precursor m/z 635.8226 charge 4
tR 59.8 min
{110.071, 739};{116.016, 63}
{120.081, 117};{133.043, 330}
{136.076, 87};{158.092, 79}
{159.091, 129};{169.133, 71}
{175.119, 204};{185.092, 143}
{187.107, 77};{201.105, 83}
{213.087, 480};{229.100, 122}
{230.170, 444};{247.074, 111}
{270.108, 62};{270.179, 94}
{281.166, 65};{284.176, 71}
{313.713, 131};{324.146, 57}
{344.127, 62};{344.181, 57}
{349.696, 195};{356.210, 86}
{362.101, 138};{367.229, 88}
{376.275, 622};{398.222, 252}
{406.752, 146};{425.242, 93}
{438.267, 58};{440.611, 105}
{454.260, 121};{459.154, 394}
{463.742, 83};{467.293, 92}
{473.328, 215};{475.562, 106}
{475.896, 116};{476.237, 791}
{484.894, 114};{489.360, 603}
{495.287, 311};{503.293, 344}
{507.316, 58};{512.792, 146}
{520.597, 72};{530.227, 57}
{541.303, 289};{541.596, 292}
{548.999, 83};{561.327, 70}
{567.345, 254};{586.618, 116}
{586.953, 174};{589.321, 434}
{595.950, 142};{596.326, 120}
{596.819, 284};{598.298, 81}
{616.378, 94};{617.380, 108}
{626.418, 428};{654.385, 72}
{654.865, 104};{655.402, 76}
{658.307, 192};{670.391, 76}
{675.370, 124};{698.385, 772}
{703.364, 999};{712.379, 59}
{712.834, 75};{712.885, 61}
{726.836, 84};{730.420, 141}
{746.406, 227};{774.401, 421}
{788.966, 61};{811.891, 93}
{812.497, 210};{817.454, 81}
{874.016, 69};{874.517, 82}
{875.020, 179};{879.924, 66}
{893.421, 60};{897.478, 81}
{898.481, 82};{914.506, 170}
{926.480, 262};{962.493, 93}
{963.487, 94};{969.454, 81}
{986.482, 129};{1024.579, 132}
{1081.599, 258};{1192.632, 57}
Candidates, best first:
* [TMT6plex]-MDINAPDMDVQGPDWHLK[TMT6plex]	very high, 99%
Backbone bonds with an ion: 13 of 17 | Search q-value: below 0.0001 | Neutral mass: 2539.261 Da | Order taken from the database: M1-D2, P6-D7, V10-Q11, P13-D14
Ions assigned:
376.275 → y1
489.360 → y2
626.418 → y3
313.713 → y3++
812.497 → y4
406.752 → y4++
1024.579 → y6
512.792 → y6++
1081.599 → y7
541.303 → y7++
654.865 → y9++
712.379 → y10++
476.237 → b2
589.321 → b3
703.364 → b4
774.401 → b5
986.482 → b7
1192.632 → y8-NH3
596.326 → y8-H2O++
596.819 → y8-NH3++
969.454 → b7-NH3
561.327 → a3
675.370 → a4
746.406 → a5
185.092 → int PD-CO
213.087 → int PD
247.074 → int DM
270.108 → int GPD
324.146 → int WH
344.127 → int PDM
362.101 → int DMD
459.154 → int PDMD
110.071 → Imm-H
159.091 → Imm-W
230.170 → cleaved tag
712.885 → y10++ iso1
Likely also present: [TMT6plex]-AGHPFM[Oxidation]WNEHLGYVLTC[Carbamidomethyl]PSNLGTGLR [z=5] - y1 175.119, b3 495.287, y5 503.293, y6 616.378, y7 730.420, y8 817.454, y9 914.506

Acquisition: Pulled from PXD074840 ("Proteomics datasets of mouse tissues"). Taxon: Mus musculus. Experimental condition: strain: C57BL/6N; sex: male and female mixed in TMT set. The digest was prepared with trypsin. Instrument used: Orbitrap Exploris 240. Fragmentation used: HCD.